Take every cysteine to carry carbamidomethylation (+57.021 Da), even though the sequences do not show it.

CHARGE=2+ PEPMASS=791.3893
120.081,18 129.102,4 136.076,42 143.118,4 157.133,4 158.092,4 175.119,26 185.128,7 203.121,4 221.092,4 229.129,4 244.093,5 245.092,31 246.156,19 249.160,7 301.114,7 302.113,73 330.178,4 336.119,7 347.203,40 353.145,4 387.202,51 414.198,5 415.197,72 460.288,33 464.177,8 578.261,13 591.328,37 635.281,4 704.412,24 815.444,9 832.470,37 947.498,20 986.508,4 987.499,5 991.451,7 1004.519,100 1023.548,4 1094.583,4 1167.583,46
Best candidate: FN(-17.03)GLYGDQLMLTAR - 75%
Neutral mass: 1580.764 Da
Peak labels: 120.081 imm F; 136.076 imm Y; 158.092 y1-NH3; 175.119 y1; 221.092 int(YG); 229.129 y2-NH3; 244.093 int(DQ); 245.092 b2; 246.156 y2; 301.114 int(GDQ); 302.113 b3; 330.178 y3-NH3; 336.119 int(YGD); 347.203 y3; 387.202 a4; 414.198 int(GDQL); 415.197 b4; 460.288 y4; 464.177 int(YGDQ); 578.261 b5; 591.328 y5; 635.281 b6; 704.412 y6; 815.444 y7-NH3; 832.470 y7; 947.498 y8; 986.508 y9-H2O; 987.499 y9-NH3; 991.451 b9; 1004.519 y9; 1167.583 y10

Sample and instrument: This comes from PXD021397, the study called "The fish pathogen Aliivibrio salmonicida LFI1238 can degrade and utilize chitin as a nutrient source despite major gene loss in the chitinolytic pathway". In terms of species, the sample is from Aliivibrio salmonicida LFI1238. The study tests whether the fish pathogen Aliivibrio salmonicida LFI1238 can degrade and use chitin despite gene decay in its chitinolytic pathway. Proteomics was done on cultures grown on beta-chitin as the sole carbon source, split into supernatant, cell pellet and substrate-bound fractions, to detect the chitinase and lytic polysaccharide monooxygenases. The sample: strain: LFI1238; medium: minimal medium with 1% beta-chitin as sole carbon source; time: mid-exponential phase. Digestion of the proteins employed trypsin. Note that the data were acquired on Q Exactive with HCD fragmentation.